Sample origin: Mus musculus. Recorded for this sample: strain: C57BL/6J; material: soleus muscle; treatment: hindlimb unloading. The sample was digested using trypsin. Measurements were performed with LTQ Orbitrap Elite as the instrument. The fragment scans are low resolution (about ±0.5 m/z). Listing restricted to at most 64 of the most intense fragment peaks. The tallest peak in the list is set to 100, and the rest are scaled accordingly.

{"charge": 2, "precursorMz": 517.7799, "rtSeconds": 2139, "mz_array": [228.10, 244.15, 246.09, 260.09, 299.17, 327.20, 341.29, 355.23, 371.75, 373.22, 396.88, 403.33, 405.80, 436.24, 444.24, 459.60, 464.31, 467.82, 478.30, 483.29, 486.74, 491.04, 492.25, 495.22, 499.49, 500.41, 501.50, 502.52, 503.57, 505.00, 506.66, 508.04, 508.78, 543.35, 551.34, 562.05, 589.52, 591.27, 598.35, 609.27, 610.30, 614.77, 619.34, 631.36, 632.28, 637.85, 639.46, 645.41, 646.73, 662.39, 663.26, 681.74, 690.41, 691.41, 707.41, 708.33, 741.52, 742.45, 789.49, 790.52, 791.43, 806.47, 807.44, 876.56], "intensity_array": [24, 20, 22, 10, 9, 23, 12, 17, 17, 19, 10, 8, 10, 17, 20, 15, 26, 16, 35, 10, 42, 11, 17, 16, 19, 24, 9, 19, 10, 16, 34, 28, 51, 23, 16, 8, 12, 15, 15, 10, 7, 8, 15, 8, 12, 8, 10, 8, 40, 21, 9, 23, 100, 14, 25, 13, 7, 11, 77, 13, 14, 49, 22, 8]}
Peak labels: 228.10 -> b2-18, 244.15 -> y2, 246.09 -> b2, 327.20 -> b3-18, 355.23 -> y3-18, 373.22 -> y3, 444.24 -> y4, 492.25 -> b4, 508.78 -> parent-18^2, 543.35 -> y5, 591.27 -> b5, 662.39 -> b6, 663.26 -> b6 M+1, 690.41 -> y6, 691.41 -> y6 M+1, 789.49 -> y7, 790.52 -> y7 M+1, 791.43 -> b7, 876.56 -> y8
Match: (cam)-TSVFVAEPK
Est. probability: 0.80